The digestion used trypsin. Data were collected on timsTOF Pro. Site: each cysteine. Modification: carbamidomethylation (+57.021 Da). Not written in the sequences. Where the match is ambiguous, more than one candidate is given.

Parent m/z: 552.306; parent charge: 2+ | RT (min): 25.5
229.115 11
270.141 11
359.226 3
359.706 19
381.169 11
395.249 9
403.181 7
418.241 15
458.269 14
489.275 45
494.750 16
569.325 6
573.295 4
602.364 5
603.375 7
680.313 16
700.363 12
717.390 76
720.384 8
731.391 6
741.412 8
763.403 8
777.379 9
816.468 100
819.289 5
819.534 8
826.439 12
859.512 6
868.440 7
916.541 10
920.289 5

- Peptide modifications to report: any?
  No, nothing to report.

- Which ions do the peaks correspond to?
  b3-H2O 270.141; y3 418.241; y8++ 458.269; y4 489.275; y5 602.364; y6-NH3 700.363; y6 717.390; y7 816.468

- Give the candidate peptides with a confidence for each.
  STVVDIAKDR
Confidence: 0.99

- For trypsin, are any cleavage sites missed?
  Number missed: 1, directly after K8.

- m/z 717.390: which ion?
  At m/z 717.390: y6, corresponding to the last 6 residues (DIAKDR), charge 1+.

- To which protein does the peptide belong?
  TonB-dependent receptor (BKM63_04855, A0A1J7BY14), residues 113 to 122; number of other genes with the same peptide: 1.

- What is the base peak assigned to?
  Ion y7 is the peak at m/z 816.468: the last 7 residues (VDIAKDR), charge 1+.